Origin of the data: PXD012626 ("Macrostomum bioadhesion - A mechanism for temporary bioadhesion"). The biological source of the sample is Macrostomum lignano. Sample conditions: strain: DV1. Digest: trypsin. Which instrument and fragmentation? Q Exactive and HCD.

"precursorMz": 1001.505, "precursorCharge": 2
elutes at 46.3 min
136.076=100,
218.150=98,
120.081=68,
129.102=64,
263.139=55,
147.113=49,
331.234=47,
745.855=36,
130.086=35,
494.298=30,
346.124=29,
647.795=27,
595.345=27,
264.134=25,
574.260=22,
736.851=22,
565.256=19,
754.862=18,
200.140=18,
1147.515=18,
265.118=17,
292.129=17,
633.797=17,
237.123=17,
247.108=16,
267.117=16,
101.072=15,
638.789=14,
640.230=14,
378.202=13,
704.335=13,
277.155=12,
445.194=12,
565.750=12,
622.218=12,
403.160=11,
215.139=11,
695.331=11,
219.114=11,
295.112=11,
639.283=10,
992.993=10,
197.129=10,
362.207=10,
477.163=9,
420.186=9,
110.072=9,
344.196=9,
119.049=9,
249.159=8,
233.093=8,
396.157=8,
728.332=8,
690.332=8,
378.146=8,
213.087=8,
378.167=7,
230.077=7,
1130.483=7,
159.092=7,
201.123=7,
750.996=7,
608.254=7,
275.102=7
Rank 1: QYQGGREVNDFITYLAK
Conf.: 0.99
Modified residues: none
Bonds covered: 10 of 16
Assigned peaks: a1 = 101.072, immonium F = 120.081, y1-H2O = 129.102, y1-NH3 = 130.086, immonium Y = 136.076, y1 = 147.113, int. IT-H2O = 197.129, y2-H2O = 200.140, y2-NH3 = 201.123, int. IT = 215.139, y2 = 218.150, int. ND = 230.077, int. TY-CO = 237.123, int. TY-H2O = 247.108, int. YL-CO = 249.159, a2 = 264.134, int. TY = 265.118, b2-NH3 = 275.102, int. YL = 277.155, b2 = 292.129, y3 = 331.234, int. FIT-H2O = 344.196, int. FIT = 362.207, int. ITY = 378.202, b3-NH3 = 403.160, b3 = 420.186, y4 = 494.298, b10-H2O++ = 565.256, b10-NH3++ = 565.750, b10++ = 574.260, y5 = 595.345, b11-H2O++ = 638.789, b11-NH3++ = 639.283, b11++ = 647.795, b6 = 690.332, b12-H2O++ = 695.331, b12++ = 704.335, b13-H2O++ = 745.855, b13++ = 754.862, prec-NH3++ = 992.993, b10-NH3 = 1130.483, b10 = 1147.515